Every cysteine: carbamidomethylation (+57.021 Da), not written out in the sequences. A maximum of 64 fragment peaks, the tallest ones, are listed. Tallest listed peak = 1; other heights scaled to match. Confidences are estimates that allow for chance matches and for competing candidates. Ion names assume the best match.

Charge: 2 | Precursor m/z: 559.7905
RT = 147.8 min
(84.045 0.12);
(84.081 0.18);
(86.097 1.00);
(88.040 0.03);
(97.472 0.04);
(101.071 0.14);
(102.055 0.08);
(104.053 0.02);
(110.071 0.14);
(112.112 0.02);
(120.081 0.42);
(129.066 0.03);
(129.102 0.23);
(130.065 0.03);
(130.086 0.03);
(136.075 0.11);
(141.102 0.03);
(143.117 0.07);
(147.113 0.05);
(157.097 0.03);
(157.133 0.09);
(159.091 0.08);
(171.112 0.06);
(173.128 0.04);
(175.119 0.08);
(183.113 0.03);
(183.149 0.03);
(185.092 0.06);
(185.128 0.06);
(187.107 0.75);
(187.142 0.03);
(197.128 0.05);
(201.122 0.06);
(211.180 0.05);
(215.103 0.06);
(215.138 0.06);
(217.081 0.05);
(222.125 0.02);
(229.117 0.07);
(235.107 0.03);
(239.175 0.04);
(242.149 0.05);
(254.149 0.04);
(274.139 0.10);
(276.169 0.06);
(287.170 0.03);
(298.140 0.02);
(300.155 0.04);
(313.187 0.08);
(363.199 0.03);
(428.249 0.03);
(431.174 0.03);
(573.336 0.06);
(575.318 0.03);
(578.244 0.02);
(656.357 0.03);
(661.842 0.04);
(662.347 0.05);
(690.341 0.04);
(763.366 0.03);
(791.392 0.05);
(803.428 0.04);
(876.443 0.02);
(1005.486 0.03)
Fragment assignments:
84.05: imm E-H2O
86.10: imm L/I
88.04: imm D
102.06: imm E
173.13: a2
175.12: y1
183.11: b2-H2O
201.12: b2
276.17: y2
298.14: b3-H2O
690.34: y6
803.43: y7
1005.49: y9
Best hit: ISDLEN[Deamidated]VATR, 0.60

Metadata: Biological source: Mus musculus. Sample details: genotype: wild type. The enzyme used for digestion was trypsin. The fragmentation method was HCD, and the measurements were made on Q Exactive Plus.